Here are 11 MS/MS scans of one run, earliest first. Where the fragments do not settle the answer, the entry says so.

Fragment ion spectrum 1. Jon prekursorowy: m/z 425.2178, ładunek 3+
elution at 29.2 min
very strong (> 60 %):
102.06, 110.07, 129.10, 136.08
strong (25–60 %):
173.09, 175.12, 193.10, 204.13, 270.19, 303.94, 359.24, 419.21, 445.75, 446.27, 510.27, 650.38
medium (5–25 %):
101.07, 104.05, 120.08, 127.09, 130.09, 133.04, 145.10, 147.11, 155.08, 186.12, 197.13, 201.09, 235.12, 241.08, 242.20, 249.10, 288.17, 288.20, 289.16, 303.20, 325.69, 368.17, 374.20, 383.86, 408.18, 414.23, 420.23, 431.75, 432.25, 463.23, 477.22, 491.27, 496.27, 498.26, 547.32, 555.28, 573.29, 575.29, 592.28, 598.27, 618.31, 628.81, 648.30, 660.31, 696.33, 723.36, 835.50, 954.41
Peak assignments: y1 147.11, y2 204.13, y3 303.20, y4 432.25, y6 618.31, y10++ 573.29, y1-H2O 129.10, y1-NH3 130.09, y2-H2O 186.12, y4-H2O 414.23, b4-NH3 510.27, b6-NH3 696.33, b8-NH3 954.41, b8-H2O++ 477.22, a1 101.07, precursor-H2O+++ 419.21, imm E 102.06
Sequences that fit:
- QLREEGEEVGK (firm)

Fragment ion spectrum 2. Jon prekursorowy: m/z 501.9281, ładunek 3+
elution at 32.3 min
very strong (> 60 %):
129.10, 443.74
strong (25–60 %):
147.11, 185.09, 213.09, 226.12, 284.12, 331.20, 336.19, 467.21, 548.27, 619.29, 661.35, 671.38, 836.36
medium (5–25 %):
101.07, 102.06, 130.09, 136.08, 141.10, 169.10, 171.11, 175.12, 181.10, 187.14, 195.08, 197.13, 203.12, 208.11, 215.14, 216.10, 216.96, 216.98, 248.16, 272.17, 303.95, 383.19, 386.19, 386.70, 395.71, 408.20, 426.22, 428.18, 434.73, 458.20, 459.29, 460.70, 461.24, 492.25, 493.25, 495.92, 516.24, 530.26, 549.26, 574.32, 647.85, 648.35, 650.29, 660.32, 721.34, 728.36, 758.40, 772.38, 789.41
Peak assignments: y1 147.11, y5 574.32, y6 671.38, y6++ 336.19, y7 758.40, b5 461.24, b6 548.27, y1-H2O 129.10, y1-NH3 130.09, b6-H2O 530.26, b8-H2O 728.36, b9-H2O++ 408.20, internal PTSP 383.19, imm E 102.06
Sequences that fit:
- KSSTGSPTSPINAEK (good)
Looks chimeric with: APDATADMGR (2+, m/z 502.73): b2 169.10, y1 175.12, b3 284.12, y6 650.29, y7 721.34, y8 836.36

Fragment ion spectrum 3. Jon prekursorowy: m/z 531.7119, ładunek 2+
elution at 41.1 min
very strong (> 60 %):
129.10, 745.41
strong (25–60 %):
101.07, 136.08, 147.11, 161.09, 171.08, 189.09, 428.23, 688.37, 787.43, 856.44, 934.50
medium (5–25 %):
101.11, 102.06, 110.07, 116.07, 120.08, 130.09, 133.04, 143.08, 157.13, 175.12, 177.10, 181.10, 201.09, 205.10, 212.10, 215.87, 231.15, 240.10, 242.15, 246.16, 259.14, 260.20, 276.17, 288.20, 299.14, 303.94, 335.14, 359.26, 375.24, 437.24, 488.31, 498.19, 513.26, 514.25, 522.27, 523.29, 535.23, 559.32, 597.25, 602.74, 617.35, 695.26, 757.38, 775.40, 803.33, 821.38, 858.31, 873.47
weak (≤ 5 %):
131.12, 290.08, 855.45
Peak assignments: y1 175.12, y4 535.23, y5 695.26, b2 205.10, a2 177.10, imm E 102.06, imm F 120.08, imm C(cam) 133.04, imm Y 136.08
Sequences that fit:
- GFYC[+57.0215]AEC[+57.0215]R (good)
Looks chimeric with: STQGAEEVLK (2+, m/z 531.28): y1 147.11, b2 189.09, y2 260.20, y3 359.26, y5 617.35, y7 745.41, y8 873.47

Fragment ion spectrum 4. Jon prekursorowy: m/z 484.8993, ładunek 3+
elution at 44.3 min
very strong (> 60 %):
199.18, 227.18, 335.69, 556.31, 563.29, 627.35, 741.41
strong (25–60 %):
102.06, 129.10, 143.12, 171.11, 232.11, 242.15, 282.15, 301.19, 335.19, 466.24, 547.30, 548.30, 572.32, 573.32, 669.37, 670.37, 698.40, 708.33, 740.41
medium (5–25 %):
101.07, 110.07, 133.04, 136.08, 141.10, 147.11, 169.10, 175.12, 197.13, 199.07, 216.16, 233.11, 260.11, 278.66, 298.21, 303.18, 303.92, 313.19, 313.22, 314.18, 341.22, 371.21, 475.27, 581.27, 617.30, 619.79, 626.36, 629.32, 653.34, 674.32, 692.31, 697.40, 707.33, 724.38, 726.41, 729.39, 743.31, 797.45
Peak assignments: y1 175.12, y3 303.18, y4 466.24, y5 563.29, y5++ 282.15, b5 617.30, b6 674.32, imm E 102.06, imm Y 136.08
Sequences that fit:
- KFPEDGSEPYGAR (good)

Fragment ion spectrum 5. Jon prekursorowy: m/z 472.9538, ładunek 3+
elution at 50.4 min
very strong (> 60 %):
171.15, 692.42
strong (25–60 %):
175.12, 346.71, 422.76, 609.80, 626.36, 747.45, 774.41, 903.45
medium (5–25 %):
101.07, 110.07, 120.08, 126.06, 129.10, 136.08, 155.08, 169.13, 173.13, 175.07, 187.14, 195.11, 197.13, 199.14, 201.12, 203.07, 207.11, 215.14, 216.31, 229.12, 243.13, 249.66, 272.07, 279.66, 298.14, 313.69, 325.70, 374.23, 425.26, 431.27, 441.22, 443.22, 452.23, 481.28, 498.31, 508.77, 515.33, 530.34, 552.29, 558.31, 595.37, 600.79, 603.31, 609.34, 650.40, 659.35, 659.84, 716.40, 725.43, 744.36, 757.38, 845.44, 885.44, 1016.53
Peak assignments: y1 175.12, y3 425.26, y5 595.37, y6 692.42, y6++ 346.71, b4 498.31, b4++ 249.66, b5 626.36, b5++ 313.69, b6 725.43, b2-H2O++ 120.08, b4-NH3 481.28, b5-NH3 609.34, imm Q 101.07, imm H 110.07
Sequences that fit:
- KQLQQVPGLLHR (firm)
Looks chimeric with: VVDSIEDEVQKR (3+, m/z 472.92): b2 199.14, y3 431.27, y4 530.34, y6 774.41, y7 903.45, y8 1016.53

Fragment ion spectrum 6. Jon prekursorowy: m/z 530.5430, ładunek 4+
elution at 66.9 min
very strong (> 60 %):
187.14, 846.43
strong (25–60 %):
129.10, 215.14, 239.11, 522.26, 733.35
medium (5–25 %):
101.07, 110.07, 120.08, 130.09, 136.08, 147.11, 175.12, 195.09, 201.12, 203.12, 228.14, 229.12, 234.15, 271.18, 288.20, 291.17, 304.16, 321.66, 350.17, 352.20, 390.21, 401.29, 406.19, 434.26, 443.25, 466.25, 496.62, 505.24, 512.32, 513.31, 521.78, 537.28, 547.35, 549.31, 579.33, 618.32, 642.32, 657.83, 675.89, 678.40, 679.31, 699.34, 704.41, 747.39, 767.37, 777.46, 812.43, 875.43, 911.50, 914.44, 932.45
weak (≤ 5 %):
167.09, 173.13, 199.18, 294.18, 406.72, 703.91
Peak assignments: y1 147.11, y2 234.15, y4 434.26, y5 547.35, y13++ 703.91, y1-H2O 129.10, y1-NH3 130.09, b2-H2O++ 120.08, b13-NH3++ 657.83, a1 101.07, imm H 110.07, y13++ isotope 704.41
Sequences that fit:
- QKAEAGQPGHVVELQLSLSK (good)
Looks chimeric with: KGEFFSAFK (2+, m/z 530.78): y2 294.18, b7 767.37, y7 875.43, b8 914.44, y8 932.45

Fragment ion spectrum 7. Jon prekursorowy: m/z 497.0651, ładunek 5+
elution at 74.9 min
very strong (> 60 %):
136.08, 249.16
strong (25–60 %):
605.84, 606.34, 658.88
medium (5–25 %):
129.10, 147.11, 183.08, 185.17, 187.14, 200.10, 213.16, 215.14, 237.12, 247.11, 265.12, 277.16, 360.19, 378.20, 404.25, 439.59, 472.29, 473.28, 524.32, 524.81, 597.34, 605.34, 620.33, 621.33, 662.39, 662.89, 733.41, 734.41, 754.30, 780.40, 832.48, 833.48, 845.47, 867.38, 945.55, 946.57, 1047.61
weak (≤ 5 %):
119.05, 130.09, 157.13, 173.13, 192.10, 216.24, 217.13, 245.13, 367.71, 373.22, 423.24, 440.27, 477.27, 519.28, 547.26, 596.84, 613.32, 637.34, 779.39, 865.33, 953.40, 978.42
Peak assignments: y1 147.11, y8 845.47, y8++ 423.24, y12++ 658.88, y12+++ 439.59, b2 200.10, b9 953.40, y1-H2O 129.10, y1-NH3 130.09, b2-NH3 183.08
Sequences that fit:
- AQDEGHLSDIVPFKVPGKDTVTK (tentative)
Looks chimeric with: YLYTLVITDKEK (3+, m/z 495.95): b2 277.16, y3 404.25, y4 519.28, y5 620.33, y6 733.41, y7 832.48

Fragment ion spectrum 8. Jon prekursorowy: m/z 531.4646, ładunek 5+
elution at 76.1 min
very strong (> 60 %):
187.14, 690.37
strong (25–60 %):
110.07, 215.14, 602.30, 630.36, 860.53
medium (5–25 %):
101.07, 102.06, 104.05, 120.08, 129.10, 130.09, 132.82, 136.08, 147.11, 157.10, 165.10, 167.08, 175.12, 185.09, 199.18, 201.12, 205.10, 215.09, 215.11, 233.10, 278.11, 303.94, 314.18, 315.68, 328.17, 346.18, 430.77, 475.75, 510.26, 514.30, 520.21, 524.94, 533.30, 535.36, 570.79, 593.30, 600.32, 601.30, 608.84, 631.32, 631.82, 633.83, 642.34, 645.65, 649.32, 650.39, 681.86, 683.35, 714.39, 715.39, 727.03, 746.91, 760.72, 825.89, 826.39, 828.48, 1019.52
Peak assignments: y1 147.11, y5 533.30, y6 630.36, y6++ 315.68, y9 1019.52, y9++ 510.26, y16+++ 645.65, y17+++ 683.35, y18+++ 727.03, y19+++ 760.72, y1-H2O 129.10, y1-NH3 130.09, a1 102.06, a2 233.10, a3 346.18, imm M 104.05, imm H 110.07, imm Y 136.08
Sequences that fit:
- EMITMLHYDLLHHPYEPSGNKK (good)

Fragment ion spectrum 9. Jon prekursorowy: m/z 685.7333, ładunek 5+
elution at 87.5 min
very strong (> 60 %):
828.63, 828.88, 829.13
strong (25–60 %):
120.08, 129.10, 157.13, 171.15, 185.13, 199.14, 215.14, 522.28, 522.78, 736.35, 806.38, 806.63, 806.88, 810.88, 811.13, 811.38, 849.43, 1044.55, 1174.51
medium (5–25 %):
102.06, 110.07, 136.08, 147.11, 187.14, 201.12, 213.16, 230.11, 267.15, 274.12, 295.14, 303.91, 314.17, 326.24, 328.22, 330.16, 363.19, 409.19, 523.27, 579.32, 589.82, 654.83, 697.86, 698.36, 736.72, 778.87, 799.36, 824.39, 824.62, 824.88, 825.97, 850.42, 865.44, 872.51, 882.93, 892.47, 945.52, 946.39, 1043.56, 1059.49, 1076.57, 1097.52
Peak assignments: y1 147.11, y7 892.47, y10++ 589.82, y12++ 697.86, b2 185.13, b3 314.17, b17++ 1059.49, y1-H2O 129.10, a2 157.13, imm E 102.06, imm H 110.07, imm F 120.08, y12++ isotope 698.36
Sequences that fit:
- LAETHQQEC[+57.0215]C[+57.0215]QKFEQLSESAKEELINFK (good)

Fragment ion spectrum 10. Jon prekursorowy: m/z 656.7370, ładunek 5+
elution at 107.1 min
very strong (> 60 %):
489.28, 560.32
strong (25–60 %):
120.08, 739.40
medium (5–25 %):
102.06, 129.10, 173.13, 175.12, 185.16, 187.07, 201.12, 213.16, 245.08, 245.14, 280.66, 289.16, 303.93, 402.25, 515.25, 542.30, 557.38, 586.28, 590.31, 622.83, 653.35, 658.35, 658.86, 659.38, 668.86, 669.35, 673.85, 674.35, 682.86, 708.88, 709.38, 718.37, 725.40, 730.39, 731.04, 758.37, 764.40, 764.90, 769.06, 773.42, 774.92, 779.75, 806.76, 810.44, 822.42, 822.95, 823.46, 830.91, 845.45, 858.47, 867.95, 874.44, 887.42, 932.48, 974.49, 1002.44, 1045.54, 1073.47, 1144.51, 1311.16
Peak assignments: y1 175.12, y2 289.16, y3 402.25, y4 489.28, y4++ 245.14, y5 560.32, y5++ 280.66, y6 659.38, y8 845.45, y9 974.49, y10 1045.54, y12++ 622.83, y13++ 658.35, y14++ 708.88, y16++ 830.91, b2 213.16, b12++ 682.86, b13++ 739.40, b14++ 774.92, b15++ 810.44, b16++ 867.95, b17++ 932.48, b25++ 1311.16, b25+++ 874.44, y5-H2O 542.30, b12-H2O++ 673.85, b13-H2O++ 730.39, a2 185.16, internal SL-CO 173.13, internal AD 187.07, internal SL 201.12, internal ED 245.08, imm E 102.06, b12-H2O++ isotope 674.35, y14++ isotope 709.38
Sequences that fit:
- VLEELHKAEDSLLAADETAAKAEADVASLNR (good)

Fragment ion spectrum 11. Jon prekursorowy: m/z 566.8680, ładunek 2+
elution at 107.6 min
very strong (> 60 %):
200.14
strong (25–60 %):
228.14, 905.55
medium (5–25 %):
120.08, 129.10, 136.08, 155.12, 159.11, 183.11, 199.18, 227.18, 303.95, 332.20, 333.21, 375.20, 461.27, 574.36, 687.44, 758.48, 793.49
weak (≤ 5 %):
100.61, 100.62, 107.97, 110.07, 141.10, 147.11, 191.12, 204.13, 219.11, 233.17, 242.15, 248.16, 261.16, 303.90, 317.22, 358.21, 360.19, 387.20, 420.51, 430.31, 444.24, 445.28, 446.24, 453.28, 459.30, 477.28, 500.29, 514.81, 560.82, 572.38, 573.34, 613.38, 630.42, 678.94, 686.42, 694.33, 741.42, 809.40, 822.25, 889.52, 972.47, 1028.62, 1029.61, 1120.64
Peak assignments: y1 147.11, y2 204.13, y3 317.22, y4 430.31, y6 630.42, y7 793.49, b2 227.18, y1-H2O 129.10, a2 199.18, imm Y 136.08
Sequences that fit:
- LIIYSLLIGK (good)
Looks chimeric with: NIFAILQSVK (2+, m/z 566.84): b2 228.14, b3 375.20, b4 446.24, y4 461.27, y5 574.36, y6 687.44, y7 758.48, y8 905.55

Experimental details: Sample from Mus musculus. Experimental condition: genotype: wild type; health: healthy. Protein cleavage by trypsin. Run on Q Exactive HF-X, fragmented with HCD.